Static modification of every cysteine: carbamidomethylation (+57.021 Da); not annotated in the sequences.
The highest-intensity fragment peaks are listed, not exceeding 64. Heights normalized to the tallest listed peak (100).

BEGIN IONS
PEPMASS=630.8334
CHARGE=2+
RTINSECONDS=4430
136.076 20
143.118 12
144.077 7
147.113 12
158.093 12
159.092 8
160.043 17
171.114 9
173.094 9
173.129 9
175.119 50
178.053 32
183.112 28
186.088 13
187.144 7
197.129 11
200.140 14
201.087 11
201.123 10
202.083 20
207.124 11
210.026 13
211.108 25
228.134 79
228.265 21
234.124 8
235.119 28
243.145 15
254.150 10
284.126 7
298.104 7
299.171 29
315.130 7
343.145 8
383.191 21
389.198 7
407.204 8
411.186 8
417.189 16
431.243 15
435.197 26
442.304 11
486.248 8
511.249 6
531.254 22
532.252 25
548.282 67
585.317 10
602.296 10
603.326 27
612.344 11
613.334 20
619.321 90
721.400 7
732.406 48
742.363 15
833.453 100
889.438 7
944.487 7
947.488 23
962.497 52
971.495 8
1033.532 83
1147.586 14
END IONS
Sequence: LNAETIAPFER, very high, 99%
Modifications: none
Molecular formula: C56H89N15O18
Precursor mass error: +1.0 ppm
Share of listed intensity explained: 56%
Bonds covered: 8 of 10
Identified fragments: y1-NH3 (158.093), internal-AE-CO (173.094), y1 (175.119), internal-NA (186.088), a2 (200.140), internal-AE (201.087), b2-NH3 (211.108), b2 (228.134), b3 (299.171), internal-NAE (315.130), b4-NH3 (411.186), b5-H2O (511.249), y4-NH3 (531.254), y4 (548.282), y5-NH3 (602.296), y5 (619.321), y6 (732.406), y7 (833.453), y8-H2O (944.487), y8 (962.497), y9 (1033.532), y10 (1147.586)

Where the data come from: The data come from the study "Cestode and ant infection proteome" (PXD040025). Source organism: Temnothorax nylanderi. Digestion enzyme: trypsin. Mass spectrometer Q Exactive HF, fragmentation HCD.